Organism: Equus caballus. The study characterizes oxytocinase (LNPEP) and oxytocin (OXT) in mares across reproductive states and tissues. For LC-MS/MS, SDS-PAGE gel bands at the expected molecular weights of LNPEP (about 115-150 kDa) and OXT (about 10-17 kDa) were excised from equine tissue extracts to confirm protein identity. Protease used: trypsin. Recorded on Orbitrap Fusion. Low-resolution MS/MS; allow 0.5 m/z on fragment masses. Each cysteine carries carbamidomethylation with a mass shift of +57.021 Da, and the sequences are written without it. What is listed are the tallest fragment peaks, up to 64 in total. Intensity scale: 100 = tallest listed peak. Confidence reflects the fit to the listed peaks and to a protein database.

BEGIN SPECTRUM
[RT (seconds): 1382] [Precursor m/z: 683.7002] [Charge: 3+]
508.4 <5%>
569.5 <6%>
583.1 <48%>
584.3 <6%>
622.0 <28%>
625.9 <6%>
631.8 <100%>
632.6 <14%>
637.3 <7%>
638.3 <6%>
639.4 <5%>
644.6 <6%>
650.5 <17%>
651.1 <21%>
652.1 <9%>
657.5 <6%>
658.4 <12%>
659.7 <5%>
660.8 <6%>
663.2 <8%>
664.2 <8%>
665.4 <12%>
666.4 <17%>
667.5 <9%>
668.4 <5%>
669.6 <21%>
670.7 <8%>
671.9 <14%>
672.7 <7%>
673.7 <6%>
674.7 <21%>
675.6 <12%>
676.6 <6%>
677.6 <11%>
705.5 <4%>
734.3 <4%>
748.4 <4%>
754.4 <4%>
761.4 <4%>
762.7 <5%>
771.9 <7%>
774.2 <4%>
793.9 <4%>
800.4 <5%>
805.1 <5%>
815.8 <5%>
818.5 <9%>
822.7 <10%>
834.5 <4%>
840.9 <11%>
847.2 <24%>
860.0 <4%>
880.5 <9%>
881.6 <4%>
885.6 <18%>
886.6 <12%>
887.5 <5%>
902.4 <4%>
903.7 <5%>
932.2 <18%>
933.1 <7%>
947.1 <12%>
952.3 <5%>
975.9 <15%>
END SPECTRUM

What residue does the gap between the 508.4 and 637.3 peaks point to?
A residue mass of 129.0, that of glutamate (E), matches the observed gap of 128.9.

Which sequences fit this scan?
VSGLGEKVDVGKDQEFTIK (confidence 99%)

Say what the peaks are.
[(508.4, "y(4)"), (583.1, "y(10)++"), (622.0, "y(17)+++"), (631.8, "y(11)-H2O++ or y(11)-NH3++"), (637.3, "y(5)"), (818.5, "y(14)++"), (847.2, "y(15)++"), (880.5, "y(7)"), (881.6, "y(7) isotope"), (885.6, "b(9)"), (886.6, "b(9) isotope"), (932.2, "y(17)++"), (975.9, "y(18)++")]